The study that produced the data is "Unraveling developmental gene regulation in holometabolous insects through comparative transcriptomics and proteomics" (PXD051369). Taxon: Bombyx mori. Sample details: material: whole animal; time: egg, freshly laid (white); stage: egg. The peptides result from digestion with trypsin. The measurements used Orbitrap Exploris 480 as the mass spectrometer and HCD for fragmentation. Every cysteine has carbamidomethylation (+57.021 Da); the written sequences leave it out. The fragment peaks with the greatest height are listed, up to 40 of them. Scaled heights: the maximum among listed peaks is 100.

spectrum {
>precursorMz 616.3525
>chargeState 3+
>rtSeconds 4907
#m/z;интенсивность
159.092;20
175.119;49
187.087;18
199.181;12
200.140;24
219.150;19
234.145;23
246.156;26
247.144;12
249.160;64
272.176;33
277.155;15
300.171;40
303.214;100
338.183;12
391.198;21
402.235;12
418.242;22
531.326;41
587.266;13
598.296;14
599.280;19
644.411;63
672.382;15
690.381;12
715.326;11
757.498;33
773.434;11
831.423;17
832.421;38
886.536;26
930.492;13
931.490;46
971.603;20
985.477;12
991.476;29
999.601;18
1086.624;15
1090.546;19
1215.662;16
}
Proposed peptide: YINIKEDDVLLIDKR [0.90]
Modifications: none; Precursor mass error: +8.5 ppm; Backbone bonds with an ion: 12 of 14
Assignments: 303.214 [y2] | 249.160 [a2] | 644.411 [y5] | 175.119 [y1] | 531.326 [y4] | 757.498 [y6] | 991.476 [b8] | 418.242 [y3] | 391.198 [b3] | 1090.546 [b9] | 1215.662 [y10] | 1086.624 [y9] | 672.382 [y11^2] | 277.155 [b2]